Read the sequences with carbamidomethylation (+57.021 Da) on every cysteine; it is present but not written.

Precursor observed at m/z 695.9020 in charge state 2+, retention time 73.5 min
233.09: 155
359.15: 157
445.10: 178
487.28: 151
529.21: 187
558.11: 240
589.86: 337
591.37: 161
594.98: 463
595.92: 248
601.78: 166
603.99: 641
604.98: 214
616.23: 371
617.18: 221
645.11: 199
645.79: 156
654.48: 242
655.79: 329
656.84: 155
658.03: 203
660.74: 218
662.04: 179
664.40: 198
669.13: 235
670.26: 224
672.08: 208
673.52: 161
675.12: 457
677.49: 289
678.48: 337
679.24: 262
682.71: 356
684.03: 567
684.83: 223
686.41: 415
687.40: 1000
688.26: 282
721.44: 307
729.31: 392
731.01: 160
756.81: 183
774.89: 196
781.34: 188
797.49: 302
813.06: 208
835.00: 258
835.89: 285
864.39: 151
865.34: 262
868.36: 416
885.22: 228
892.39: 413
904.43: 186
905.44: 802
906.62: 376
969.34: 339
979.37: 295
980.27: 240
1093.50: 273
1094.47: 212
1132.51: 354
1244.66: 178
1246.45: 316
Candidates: {"LAINSYLEQLVK": "99%"}
Chemical formula: C64H107N15O19; Theoretical neutral mass: 1389.7868 Da; Error: +1.9 ppm; Explained intensity: 20%; Bonds covered: 9 of 11; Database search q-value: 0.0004
Marked peaks:
- y3, 359.15
- y4, 487.28
- y10(2+), 603.99
- y5, 616.23
- precursor-H2O(2+), 686.41
- y6, 729.31
- y7, 892.39
- b8, 904.43
- y8, 979.37
- y9, 1093.50
- y9 13C, 1094.47
- b11, 1244.66

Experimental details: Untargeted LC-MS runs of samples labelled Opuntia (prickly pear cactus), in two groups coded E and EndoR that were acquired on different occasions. The digestion used trypsin. For these spectra the fragmentation method was CID. MS2 resolution: low (0.5 m/z tolerance).